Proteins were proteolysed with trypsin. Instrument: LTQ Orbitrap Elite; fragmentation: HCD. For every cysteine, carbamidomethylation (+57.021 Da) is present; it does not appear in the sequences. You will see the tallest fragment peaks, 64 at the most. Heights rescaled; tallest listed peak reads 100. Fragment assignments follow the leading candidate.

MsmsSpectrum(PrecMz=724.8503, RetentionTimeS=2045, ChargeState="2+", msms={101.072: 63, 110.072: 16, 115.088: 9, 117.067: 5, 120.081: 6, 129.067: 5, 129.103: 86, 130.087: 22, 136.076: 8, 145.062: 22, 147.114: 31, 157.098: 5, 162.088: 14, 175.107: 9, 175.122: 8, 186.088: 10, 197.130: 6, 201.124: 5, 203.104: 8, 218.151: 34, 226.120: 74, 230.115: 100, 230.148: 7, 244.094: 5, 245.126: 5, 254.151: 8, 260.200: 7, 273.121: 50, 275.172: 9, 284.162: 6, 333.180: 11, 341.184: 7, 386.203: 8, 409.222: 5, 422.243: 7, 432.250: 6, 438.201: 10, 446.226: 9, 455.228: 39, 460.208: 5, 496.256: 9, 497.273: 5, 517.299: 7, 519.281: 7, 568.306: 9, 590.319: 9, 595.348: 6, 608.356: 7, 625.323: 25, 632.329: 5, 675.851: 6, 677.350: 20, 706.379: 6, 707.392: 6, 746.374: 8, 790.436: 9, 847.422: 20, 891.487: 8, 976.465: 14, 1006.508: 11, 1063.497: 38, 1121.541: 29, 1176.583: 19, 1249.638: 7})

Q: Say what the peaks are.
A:
101.072 → Q immonium
117.067 → a(2)
129.103 → y(1)-H2O
130.087 → y(1)-NH3
145.062 → b(2)
147.114 → y(1)
245.126 → a(3)
260.200 → y(2)
273.121 → b(3)
386.203 → b(4)
455.228 → b(5)-H2O
517.299 → y(4)
632.329 → y(5)
746.374 → y(6)
847.422 → y(7)
976.465 → y(8)
1063.497 → y(9)
1176.583 → y(10)

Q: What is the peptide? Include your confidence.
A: SGQLSETNDQELK
Estimated probability: 99%

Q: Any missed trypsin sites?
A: None present.